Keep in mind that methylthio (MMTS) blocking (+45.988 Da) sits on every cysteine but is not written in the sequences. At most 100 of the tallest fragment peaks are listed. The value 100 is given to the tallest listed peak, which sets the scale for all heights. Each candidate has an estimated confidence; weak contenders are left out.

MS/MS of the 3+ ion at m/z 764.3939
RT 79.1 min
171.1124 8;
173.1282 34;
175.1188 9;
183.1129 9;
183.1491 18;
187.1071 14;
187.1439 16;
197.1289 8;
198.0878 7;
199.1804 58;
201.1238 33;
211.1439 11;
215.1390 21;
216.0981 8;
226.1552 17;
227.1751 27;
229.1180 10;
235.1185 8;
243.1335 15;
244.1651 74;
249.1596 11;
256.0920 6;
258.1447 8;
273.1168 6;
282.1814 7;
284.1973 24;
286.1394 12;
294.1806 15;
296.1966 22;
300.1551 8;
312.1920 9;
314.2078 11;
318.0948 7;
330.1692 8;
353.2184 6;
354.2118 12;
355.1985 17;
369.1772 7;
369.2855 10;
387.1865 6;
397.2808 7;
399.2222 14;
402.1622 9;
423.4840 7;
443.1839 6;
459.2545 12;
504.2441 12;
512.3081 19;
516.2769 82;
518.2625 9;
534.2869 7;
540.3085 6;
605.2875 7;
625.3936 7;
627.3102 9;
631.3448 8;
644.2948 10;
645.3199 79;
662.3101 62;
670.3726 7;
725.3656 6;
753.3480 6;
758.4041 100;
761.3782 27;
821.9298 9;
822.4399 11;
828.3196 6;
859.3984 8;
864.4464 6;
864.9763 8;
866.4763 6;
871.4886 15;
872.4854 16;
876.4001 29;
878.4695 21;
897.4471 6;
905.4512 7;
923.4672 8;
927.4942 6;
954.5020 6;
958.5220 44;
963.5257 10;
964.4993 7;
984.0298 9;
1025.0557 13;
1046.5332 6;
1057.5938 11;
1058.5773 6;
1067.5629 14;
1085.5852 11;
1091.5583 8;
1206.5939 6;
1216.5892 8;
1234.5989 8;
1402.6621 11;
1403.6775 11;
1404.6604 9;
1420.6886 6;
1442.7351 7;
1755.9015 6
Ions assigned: y7 (758.4041), y5 (516.2769), y6 (645.3199), y2 (244.1651), a2 (199.1804), y9 (958.5220), b2 (227.1751), b3 (284.1973), int(IE-CO) (215.1390), b5 (512.3081), y3-NH3 (355.1985), y2-H2O (226.1552), y8 isotope (872.4854), int(IE) (243.1335), y8 (871.4886), int(VS) (187.1071), b11-H2O (1067.5629), int(IGID) (399.2222), int(GID) (286.1394), y3-H2O (354.2118), y4 (459.2545), y10 (1057.5938), b14-H2O isotope (1403.6775), b14-H2O (1402.6621), b11 (1085.5852), a4 (369.2855), int(ID) (229.1180), y6-H2O (627.3102), int(EGSQ) (402.1622), int(TN) (216.0981), int(IG) (171.1124), int(IEG) (300.1551), int(TN-H2O) (198.0878), b4 (397.2808), b6 (625.3936), y11 (1206.5939), b14 (1420.6886), int(DLGT) (387.1865)
Candidates:
* IIGIDLGTTNSCVSIIEGSQPK, probability 0.99
Modifications: only the fixed ones; Theoretical neutral mass: 2290.1549 Da; Precursor mass error: +2.2 ppm; Explained intensity: 55%; Precursor neutral mass: 2290.160 Da
Apparently also in the isolation window: LSLYTALAGIKPHQCLPITIDVGTNNEK (4+), giving b2 (201.1238), b3 (314.2078), y4 (504.2441), y5 (605.2875), y6 (662.3101), y7 (761.3782), y8 (876.4001)

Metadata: Protein cleavage by trypsin. The mass spectrometer used for acquisition was Q Exactive.